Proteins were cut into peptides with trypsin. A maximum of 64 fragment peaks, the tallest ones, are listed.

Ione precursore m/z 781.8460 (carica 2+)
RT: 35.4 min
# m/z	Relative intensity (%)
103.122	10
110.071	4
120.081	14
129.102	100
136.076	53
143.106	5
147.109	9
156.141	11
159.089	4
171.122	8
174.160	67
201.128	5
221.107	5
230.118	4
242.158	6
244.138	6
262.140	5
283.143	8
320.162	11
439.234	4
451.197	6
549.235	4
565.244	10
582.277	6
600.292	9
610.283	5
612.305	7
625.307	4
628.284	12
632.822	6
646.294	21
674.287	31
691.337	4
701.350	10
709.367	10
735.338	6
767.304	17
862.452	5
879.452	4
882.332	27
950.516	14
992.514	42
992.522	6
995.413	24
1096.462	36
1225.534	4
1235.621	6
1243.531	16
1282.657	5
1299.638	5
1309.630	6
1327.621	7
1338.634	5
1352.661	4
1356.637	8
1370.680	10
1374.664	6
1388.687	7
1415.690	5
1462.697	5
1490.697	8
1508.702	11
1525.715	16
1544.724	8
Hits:
* VGYFTLDSDSTDDK (confidence 99%)
Modifications: none
Molecular formula: C67H99N15O28
Backbone bonds with an ion: 7 of 13
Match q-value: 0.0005
Precursor neutral mass: 1561.677 Da
Stretches of unproven order: V1-Y3, S8-D9, S10-D12, D13-K14
Peak labels: 120.081 = imm(F) | 129.102 = a2 | 136.076 = imm(Y) | 262.140 = y2 | 320.162 = b3 | 565.244 = y5 | 767.304 = y7 | 882.332 = y8 | 995.413 = y9 | 1096.462 = y10 | 1243.531 = y11